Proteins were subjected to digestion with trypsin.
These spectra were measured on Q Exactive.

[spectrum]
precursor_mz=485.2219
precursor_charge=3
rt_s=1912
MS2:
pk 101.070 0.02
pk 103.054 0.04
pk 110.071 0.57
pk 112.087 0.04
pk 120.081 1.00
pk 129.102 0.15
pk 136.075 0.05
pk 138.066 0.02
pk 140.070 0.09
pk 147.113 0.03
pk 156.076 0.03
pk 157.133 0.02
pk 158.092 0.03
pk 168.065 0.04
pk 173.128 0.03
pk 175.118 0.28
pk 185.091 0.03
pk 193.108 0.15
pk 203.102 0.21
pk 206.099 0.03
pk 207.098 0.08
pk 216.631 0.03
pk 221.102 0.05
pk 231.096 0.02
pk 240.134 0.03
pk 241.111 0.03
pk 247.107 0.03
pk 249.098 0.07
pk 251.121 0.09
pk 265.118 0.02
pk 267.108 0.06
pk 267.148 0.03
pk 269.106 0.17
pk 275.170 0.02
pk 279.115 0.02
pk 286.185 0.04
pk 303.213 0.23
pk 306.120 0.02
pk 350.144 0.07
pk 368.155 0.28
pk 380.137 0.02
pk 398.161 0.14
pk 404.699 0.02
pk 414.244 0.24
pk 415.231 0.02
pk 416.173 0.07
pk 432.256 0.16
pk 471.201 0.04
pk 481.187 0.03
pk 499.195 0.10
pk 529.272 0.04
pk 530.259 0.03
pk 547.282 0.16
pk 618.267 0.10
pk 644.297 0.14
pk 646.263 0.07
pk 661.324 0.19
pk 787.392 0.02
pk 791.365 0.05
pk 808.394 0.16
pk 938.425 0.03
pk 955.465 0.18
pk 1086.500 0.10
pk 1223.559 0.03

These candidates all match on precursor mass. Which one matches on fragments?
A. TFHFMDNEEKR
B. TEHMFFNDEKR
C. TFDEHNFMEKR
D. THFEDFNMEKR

Selected: B, TEHMFFNDEKR. b and y ions matched: 4 for A, 15 for B, 4 for C and 4 for D.

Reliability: near certain
Peaks accounted for: 110.071 = imm H, 112.087 = imm R-NH3, 120.081 = imm F, 158.092 = y1-NH3, 175.118 = y1, 203.102 = a2, 216.631 = y3++, 231.096 = b2, 241.111 = int(HM-CO), 249.098 = int(EH-H2O), 251.121 = int(MF-CO), 267.108 = int(EH), 269.106 = int(HM), 279.115 = int(MF), 286.185 = y2-NH3, 303.213 = y2, 350.144 = b3-H2O, 368.155 = b3, 404.699 = y6++, 414.244 = y3-H2O, 415.231 = y3-NH3, 416.173 = int(HMF), 432.256 = y3, 471.201 = a4, 481.187 = b4-H2O, 499.195 = b4, 529.272 = y4-H2O, 530.259 = y4-NH3, 547.282 = y4, 618.267 = a5, 644.297 = y5-NH3, 646.263 = b5, 661.324 = y5, 791.365 = y6-NH3, 808.394 = y6, 938.425 = y7-NH3, 955.465 = y7, 1086.500 = y8, 1223.559 = y9